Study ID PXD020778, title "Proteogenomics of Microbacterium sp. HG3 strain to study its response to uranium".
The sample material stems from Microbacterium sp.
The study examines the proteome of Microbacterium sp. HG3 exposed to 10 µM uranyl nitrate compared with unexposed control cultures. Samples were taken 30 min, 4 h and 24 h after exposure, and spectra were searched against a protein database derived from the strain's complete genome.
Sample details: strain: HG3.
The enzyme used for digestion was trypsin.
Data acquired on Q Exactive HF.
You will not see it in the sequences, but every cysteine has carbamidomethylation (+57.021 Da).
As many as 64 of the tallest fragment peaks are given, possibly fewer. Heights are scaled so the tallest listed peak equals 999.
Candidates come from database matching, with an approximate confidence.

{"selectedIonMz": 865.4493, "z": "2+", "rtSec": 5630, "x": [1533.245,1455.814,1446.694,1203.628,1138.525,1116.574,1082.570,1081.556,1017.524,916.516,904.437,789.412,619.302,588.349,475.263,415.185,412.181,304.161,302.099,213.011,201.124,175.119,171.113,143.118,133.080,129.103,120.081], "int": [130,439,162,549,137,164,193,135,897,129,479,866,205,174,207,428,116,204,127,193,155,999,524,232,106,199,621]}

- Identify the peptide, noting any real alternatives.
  {"GLIDQSVLDGLSVEER": "99%"}

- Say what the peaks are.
  143.118 a2
171.113 b2
175.119 y1
201.124 LS internal
304.161 y2
619.302 y5
789.412 y7
904.437 y8
1017.524 y9
1116.574 y10
1203.628 y11
1446.694 y13

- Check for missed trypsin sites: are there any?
  None.

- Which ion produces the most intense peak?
  That's y1 at m/z 175.119, in other words the last residue (R), charge 1+.

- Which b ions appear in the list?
  b2.

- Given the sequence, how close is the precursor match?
  The expected m/z is 865.4520, making the error -3.1 ppm.